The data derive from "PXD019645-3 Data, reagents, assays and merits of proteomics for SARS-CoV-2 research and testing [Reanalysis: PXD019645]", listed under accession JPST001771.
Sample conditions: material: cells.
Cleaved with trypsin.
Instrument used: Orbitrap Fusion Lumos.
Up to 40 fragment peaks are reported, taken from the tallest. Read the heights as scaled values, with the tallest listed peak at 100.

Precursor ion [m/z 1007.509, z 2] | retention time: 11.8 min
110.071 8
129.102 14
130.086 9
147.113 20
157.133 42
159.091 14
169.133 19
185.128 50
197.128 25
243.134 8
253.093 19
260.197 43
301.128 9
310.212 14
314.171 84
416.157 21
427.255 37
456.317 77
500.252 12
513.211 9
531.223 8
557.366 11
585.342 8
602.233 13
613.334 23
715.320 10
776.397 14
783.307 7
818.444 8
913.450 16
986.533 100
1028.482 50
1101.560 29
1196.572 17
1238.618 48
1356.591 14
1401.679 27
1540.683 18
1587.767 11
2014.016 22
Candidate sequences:
1. AIELWYHDPAC[Carbamidomethyl]TTPVLK | almost certain
Molecular formula: C93H140N22O26S | Intensity explained: 97% | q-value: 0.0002 | Residues the ladder does not order: A1-I2, P9-A10, P14-V15
Assigned peaks:
- y9, 986.533
- b3, 314.171
- y4, 456.317
- b8, 1028.482
- b2, 185.128
- y11, 1238.618
- y2, 260.197
- a2, 157.133
- b4, 427.255
- y10, 1101.560
- y12, 1401.679
- int PV, 197.128
- b5, 613.334
- parent, 2014.016
- int YHD, 416.157
- y1, 147.113
- int HD, 253.093
- int PV-28, 169.133
- b13-18, 1540.683
- b10, 1196.572
- b7, 913.450
- y1-18, 129.102
- b6, 776.397
- imm W, 159.091
- b11, 1356.591
- int PVL, 310.212
- int WYHD, 602.233
- y13, 1587.767
- y5, 557.366
- y1-17, 130.086
- int YH, 301.128
- int YHDP, 513.211
- imm H, 110.071
- a5, 585.342
- y7, 818.444
- int PAC[Carbamidomethyl]TT, 531.223
- int IE, 243.134